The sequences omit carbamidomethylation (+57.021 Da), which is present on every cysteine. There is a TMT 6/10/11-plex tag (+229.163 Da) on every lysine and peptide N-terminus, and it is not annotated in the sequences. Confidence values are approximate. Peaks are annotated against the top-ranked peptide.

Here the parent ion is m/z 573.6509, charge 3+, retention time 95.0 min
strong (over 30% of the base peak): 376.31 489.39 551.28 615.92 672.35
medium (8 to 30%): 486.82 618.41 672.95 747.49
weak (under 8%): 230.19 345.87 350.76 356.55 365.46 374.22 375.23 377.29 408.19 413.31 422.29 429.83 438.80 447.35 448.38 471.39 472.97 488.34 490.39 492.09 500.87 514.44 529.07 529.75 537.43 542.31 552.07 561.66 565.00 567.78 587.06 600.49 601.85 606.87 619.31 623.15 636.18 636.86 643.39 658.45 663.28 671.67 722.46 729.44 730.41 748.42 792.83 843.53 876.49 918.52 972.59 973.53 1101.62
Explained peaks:
y1 +K	376.31
y2 +L	489.39
y3 +E	618.41
y4 +E	747.49
y5 +E	876.49
b3 +HFE	643.39
b5 +SL	843.53
b5^2+	422.29
b7 +EE	1101.62
b7^2+	551.28
b8^2+ +E	615.92
b9^2+ +L	672.35
b5-H2O^2+	413.31
b8-H2O^2+	606.87
y1 13C	377.29
y2 13C	490.39
y3 13C	619.31
y4 13C	748.42
Peptide call: HFESLEEELK
Confidence in the match: almost certain
Mods: only the fixed ones
Formula: C72[13C]8H125N15[15N]2O24
Theoretical neutral mass: 1717.9292 Da
Precursor error: +0.9 ppm
Share of listed intensity explained: 70%
Cleavages seen: 6 of 9
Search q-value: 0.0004
Source protein: Leucine zipper protein 1 (LUZP1, Q86V48)
Observed mass: 1717.931 Da
Residues whose order the peaks leave open: H1-E3, S4-L5

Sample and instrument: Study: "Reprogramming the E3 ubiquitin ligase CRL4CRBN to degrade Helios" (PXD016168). The sample comes from Homo sapiens. Digest: trypsin. MS2 spectra: CID, acquired on Orbitrap Fusion Lumos. Fragment masses are of low resolution, good to about 0.5 m/z.